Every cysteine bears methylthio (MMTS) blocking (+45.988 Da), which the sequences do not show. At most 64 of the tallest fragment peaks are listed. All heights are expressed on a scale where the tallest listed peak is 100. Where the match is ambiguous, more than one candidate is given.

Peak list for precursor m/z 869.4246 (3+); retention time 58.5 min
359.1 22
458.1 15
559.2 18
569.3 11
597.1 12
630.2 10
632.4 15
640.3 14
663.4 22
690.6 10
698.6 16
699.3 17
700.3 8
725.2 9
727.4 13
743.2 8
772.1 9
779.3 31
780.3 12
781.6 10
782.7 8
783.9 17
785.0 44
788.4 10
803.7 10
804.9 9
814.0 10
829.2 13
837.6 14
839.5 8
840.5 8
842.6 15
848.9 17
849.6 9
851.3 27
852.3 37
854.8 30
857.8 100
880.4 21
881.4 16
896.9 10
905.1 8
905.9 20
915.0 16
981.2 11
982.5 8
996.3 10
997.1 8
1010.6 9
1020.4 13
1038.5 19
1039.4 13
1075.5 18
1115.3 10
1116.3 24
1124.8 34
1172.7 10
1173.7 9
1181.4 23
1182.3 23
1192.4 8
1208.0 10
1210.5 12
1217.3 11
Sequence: LIQDVANKANEEAGDGTTCATVLAR, almost certain
PTMs: only the fixed ones | Elemental formula: C106H180N32O40S2 | Monoisotopic mass: 2605.2476 Da | Precursor mass error: +1.7 ppm | Explained intensity: 33% | Bond coverage: 13 of 24 | Measured neutral mass: 2605.252 Da | Stretches of unproven order: L1-V5, N7-E12, L23-R25
Peak annotations: 785.0 = b15++ | 1124.8 = b22++ | 779.3 = y7 | 663.4 = b12++ | 359.1 = y3 | 880.4 = y8 | 1038.5 = y10 | 559.2 = y5 | 458.1 = y4 | 640.3 = b6 | 1039.4 = y10 isotope | 1020.4 = y10-H2O | 727.4 = b14++ | 1210.5 = y12 | 780.3 = y7 isotope | 569.3 = b5 | 981.2 = y9 | 630.2 = y6 | 905.1 = b18-H2O++

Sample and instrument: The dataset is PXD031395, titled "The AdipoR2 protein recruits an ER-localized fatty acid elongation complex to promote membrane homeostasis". Organisms in this study: Caenorhabditis elegans and Homo sapiens. The sample: material: whole worms; genotype: HA::PAQR-2 (endogenous tag); extract: anti-HA immunoprecipitate; method: Orbitrap Fusion, CID ion trap. Protein digestion was performed with trypsin. How were the ions fragmented? By CID. The fragment scans are low resolution (about ±0.5 m/z).